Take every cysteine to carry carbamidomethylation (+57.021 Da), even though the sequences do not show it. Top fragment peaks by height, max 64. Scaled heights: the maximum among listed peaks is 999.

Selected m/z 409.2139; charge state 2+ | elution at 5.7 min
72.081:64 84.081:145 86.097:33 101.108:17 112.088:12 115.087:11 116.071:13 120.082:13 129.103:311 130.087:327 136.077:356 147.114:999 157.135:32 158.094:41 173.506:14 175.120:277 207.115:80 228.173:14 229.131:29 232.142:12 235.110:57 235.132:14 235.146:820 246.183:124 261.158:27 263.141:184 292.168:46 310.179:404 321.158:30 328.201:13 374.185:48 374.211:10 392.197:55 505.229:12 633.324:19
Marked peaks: 147.114: y1, 129.103: y1-18, 130.087: y1-17, 235.110: b4-17(2+), 72.081: V immonium, 84.081: K-17 immonium, 101.108: K immonium, 112.088: R-17 immonium
Interpretation: RDDVNAK (low)
Neutral mass: 816.413 Da

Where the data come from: Species of origin: Saccharomyces cerevisiae. Conditions of this sample: method: nano C18 LC, Orbitrap Fusion DDA, label-free. enzyme=trypsin. The fragments were produced by HCD.